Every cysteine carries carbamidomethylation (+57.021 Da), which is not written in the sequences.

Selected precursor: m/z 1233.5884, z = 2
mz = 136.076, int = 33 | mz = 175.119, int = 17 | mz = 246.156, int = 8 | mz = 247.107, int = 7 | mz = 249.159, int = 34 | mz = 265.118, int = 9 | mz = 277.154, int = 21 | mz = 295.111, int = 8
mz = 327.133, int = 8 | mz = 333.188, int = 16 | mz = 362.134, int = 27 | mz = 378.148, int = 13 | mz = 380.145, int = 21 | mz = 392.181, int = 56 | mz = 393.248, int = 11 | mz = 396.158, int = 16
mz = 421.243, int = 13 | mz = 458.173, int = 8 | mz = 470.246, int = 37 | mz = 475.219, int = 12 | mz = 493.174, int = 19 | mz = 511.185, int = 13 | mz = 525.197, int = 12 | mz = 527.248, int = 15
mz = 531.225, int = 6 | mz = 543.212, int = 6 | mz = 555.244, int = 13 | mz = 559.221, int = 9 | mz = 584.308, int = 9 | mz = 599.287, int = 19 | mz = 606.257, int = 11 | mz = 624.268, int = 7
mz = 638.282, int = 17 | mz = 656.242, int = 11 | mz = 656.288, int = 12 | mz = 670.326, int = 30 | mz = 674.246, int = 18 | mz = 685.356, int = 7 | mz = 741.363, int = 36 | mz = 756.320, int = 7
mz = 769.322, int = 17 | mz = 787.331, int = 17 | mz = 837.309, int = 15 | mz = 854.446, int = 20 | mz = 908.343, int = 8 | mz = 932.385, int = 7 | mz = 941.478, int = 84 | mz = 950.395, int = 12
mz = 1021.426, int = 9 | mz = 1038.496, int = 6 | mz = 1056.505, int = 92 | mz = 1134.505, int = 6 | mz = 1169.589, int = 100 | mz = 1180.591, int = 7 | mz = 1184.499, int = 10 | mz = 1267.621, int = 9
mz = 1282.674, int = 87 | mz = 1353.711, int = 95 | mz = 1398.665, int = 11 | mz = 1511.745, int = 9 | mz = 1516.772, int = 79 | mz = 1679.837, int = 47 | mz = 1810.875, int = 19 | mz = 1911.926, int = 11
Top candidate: YIDYTMYYALLDSLAAEHSAR, secure, 99%
Calculated mass: 2465.1573 Da; Precursor error: +2.0 ppm; Bond coverage: 19 of 20; Neutral mass: 2465.162 Da
Annotation: 136.076: immonium Y; 175.119: y1; 246.156: y2; 247.107: internal YT-H2O; 249.159: a2; 265.118: internal YT; 277.154: b2; 295.111: internal MY; 327.133: internal YY; 333.188: y3; 362.134: internal DYT-H2O; 378.148: internal YTM-H2O; 380.145: internal DYT; 392.181: b3; 396.158: internal YTM; 458.173: internal MYY; 470.246: y4; 511.185: internal DYTM; 527.248: a4; 555.244: b4; 559.221: internal YTMY; 599.287: y5; 638.282: b5-H2O; 656.288: b5; 670.326: y6; 741.363: y7; 769.322: b6-H2O; 787.331: b6; 854.446: y8; 932.385: b7-H2O; 941.478: y9; 950.395: b7; 1038.496: y10-H2O; 1056.505: y10; 1169.589: y11; 1184.499: b9; 1282.674: y12; 1353.711: y13; 1516.772: y14; 1679.837: y15; 1810.875: y16; 1911.926: y17

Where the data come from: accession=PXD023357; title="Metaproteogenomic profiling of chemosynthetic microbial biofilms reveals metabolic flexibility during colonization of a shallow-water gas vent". Sample details: organism: microbial mat metagenome (Epsilon- and Gammaproteobacteria); material: filamentous microbial biofilm; setting: shallow-water marine gas vent, about 3 m depth; extract: total protein, Laemmli buffer and urea, in-gel trypsin digest; method: label-free nanoLC-MS/MS, C18, Q Exactive HF, data-dependent acquisition. The digesting enzyme was trypsin.